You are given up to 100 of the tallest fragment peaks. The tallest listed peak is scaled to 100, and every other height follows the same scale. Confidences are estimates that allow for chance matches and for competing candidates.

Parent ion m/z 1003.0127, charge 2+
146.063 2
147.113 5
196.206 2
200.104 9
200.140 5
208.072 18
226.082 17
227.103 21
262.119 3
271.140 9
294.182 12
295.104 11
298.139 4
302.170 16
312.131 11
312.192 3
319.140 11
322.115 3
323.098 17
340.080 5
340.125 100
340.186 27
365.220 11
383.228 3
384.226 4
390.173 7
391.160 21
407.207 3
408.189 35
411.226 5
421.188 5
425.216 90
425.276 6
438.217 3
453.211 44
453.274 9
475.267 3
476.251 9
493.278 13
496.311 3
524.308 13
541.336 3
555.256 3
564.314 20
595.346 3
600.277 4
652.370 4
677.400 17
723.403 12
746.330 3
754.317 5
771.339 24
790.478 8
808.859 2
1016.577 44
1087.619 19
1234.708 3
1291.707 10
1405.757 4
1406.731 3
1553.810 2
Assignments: 147.113 (y(1) +K), 294.182 (y(2) +F), 365.220 (y(3) +A), 493.278 (y(4) +Q), 564.314 (y(5) +A), 677.400 (y(6) +L), 790.478 (y(7) +I), 1016.577 (y(9) +PE), 1087.619 (y(10) +A), 1291.707 (y(12) +GF), 1405.757 (y(13) +N), 226.082 (b(2) +[Gln->pyro-Glu]-QN), 340.125 (b(3) +N), 453.211 (b(4) +I), 600.277 (b(5) +F), 771.339 (b(7) +NG), 475.267 (y(4)-H2O), 476.251 (y(4)-NH3), 208.072 (b(2)-H2O), 322.115 (b(3)-H2O), 323.098 (b(3)-NH3), 754.317 (b(7)-NH3), 312.131 (a(3)), 425.216 (a(4)), 200.104 (internal AQ), 227.103 (internal PE), 262.119 (internal FN), 271.140 (internal AQA), 298.139 (internal APE), 319.140 (internal FNG), 340.186 (internal PEI), 384.226 (internal LAQA), 411.226 (internal APEI), 453.274 (internal PEIL), 524.308 (internal PEILA), 652.370 (internal PEILAQ)
Possible peptides:
1. [Gln->pyro-Glu]-QNNIFNGFAPEILAQAFK	99%
Mods: cyclisation to pyroglutamate on the N-terminus; Formula: C94H137N23O26; Mass error: +0.2 ppm; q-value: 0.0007; Organism: Arabidopsis thaliana; Precursor neutral mass: 2004.011 Da; Order not fixed by the main ion series: Q1-N2, P10-E11

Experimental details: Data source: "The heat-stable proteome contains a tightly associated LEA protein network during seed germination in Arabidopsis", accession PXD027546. The sample was obtained from Arabidopsis thaliana. The study follows Arabidopsis seed germination over 72 hours, from dry seed through 24, 36, 48, 60 and 72 hours after imbibition. It focuses on the heat-stable proteome, including late embryogenesis abundant proteins, alongside primary metabolites. Three biological replicates per time point were used for proteomics. Sample conditions: strain: Col-0; genotype: wild type; extract: heat-stable protein fraction. The protein sample was treated with trypsin for digestion. Instrument: Q Exactive HF (fragmentation by HCD).